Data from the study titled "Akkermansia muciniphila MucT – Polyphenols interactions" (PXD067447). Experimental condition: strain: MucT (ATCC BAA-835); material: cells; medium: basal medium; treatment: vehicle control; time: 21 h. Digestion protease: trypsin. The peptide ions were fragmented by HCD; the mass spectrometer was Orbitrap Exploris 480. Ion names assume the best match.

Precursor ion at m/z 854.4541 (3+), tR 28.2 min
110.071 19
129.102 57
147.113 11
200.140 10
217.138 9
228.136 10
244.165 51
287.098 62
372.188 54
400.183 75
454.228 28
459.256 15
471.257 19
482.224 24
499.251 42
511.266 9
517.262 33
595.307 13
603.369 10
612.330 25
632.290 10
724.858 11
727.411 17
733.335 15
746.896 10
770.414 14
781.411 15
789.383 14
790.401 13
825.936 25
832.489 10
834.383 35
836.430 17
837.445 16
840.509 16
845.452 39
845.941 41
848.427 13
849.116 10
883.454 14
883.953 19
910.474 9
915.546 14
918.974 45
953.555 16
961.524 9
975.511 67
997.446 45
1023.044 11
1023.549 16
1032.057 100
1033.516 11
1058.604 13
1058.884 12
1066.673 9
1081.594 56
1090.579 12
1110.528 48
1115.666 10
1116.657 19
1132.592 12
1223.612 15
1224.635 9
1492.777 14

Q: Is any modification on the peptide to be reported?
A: Nope.

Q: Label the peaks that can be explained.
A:
y1 +K	147.113
y2 +P	244.165
y5 +GSE	517.262
y6 +D	632.290
y7 +T	733.335
y8 +T	834.383
y9 +Y	997.446
y10 +L	1110.528
y11 +I	1223.612
y15++	825.936
y16++ +D	883.454
y17++ +A	918.974
y18++ +I	975.511
y19++ +I	1032.057
y20++ +V	1081.594
b3 +GDN	287.098
b4 +L	400.183
b5 +V	499.251
b6 +I	612.330
b19++	1023.044
y1-H2O	129.102
y13-NH3++	724.858
y19-NH3++	1023.549
b5-NH3	482.224
b6-NH3	595.307
a4	372.188
a5	471.257
NL-CO internal	200.140
NL internal	228.136
y16++ isotope	883.953

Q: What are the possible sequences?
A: GDNLVIIADGKNKILYTTDGSEPK
Match probability: 99%

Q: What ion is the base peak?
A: The m/z 1032.057 peak is y19++, meaning the last 19 residues (IIADGKNKILYTTDGSEPK), charge 2+.

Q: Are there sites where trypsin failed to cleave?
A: Uncut after K11 and K13; total 2.